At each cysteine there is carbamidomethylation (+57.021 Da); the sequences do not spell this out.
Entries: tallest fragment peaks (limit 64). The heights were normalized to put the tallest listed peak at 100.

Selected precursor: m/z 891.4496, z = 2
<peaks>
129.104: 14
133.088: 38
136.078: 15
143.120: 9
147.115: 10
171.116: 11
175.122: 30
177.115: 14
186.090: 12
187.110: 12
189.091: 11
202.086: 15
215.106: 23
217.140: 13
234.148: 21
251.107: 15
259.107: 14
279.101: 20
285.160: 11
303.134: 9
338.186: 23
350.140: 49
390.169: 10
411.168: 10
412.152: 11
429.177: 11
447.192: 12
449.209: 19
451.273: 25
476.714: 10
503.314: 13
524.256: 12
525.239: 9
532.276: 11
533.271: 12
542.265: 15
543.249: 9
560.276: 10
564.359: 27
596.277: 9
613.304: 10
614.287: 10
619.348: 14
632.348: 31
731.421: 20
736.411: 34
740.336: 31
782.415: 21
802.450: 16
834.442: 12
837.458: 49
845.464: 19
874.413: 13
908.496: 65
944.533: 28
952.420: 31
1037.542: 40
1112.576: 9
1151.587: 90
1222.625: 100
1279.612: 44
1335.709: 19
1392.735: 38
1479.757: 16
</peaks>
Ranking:
1. STNSGLANEATGDILYR (prob. 0.99)
Modified residues: none; Formula: C74H120N22O29; Theoretical neutral mass: 1780.8592 Da; Precursor error: +14.3 ppm; Explained intensity: 53%; Protein: Penicillin-binding protein (BTBSAS_30099, A0A1D2KPS3); Residues: 398-414; Neutral mass: 1780.885 Da; Order not shown by the fragments: S1-T2, G12-D13
Peak labels: 136.078 is imm Y | 143.120 is internal GL-CO | 171.116 is internal GL | 175.122 is y1 | 186.090 is internal AN | 189.091 is b2 | 202.086 is internal NS | 259.107 is internal NSG | 303.134 is b3 | 338.186 is y2 | 390.169 is b4 | 429.177 is b5-H2O | 447.192 is b5 | 451.273 is y3 | 542.265 is b6-H2O | 543.249 is b6-NH3 | 560.276 is b6 | 564.359 is y4 | 613.304 is b7-H2O | 614.287 is b7-NH3 | 736.411 is y6 | 837.458 is y7 | 908.496 is y8 | 1037.542 is y9 | 1151.587 is y10 | 1222.625 is y11 | 1335.709 is y12 | 1392.735 is y13 | 1479.757 is y14

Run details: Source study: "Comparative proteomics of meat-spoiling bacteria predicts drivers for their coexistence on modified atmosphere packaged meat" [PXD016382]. Experimental condition: material: bacterial cells; medium: meat simulation medium; time: exponential growth phase. Enzyme: trypsin. MS/MS on Q Exactive HF-X, fragmentation by HCD.